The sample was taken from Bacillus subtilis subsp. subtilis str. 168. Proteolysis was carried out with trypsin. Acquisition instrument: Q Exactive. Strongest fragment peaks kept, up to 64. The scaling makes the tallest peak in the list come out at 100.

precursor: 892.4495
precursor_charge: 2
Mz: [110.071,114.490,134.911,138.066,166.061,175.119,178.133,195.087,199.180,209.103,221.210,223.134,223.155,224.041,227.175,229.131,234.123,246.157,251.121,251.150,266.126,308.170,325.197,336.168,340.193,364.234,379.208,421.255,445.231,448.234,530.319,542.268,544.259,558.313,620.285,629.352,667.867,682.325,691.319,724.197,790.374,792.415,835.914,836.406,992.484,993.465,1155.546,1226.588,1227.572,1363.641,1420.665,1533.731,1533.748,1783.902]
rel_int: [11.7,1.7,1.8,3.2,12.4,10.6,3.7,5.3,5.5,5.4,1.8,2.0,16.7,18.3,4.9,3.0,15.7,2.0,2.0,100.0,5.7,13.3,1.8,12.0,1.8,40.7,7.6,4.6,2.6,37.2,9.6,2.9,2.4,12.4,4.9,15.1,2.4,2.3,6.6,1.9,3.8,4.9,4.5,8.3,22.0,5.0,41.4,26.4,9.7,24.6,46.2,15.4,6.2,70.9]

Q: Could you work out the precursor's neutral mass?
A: Applying (m/z − 1.00728) × 2 yields 1782.884 Da.

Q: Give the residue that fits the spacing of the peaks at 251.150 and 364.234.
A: The match is leucine or isoleucine (L/I): gap 113.084, residue mass 113.084.

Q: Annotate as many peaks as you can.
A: imm H 110.071 | y1 175.119 | internal-GH 195.087 | internal-HA 209.103 | a2 223.155 | y2-17 229.131 | y2 246.157 | b2 251.150 | internal-GHA 266.126 | internal-HIG 308.170 | b3 364.234 | internal-IGHA 379.208 | b4 421.255 | internal-HIGH 445.231 | y4 448.234 | a5 530.319 | b5 558.313 | y6 620.285 | b6 629.352 | y13^2 682.325 | y7 691.319 | b7 792.415 | y16^2 835.914 | y10 992.484 | y11 1155.546 | y12 1226.588 | y13 1363.641 | y14 1420.665 | y15 1533.748 | parent 1783.902

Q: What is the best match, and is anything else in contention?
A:
* LHIGHAYTTVAGDAMAR [firm]

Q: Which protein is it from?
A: Methionine--tRNA ligase (metG, P37465), residues 21 to 37.

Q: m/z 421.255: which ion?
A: m/z 421.255: b4, the first 4 residues (LHIG), charge 1+.

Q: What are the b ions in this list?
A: b2, b3, b4, b5, b6 and b7.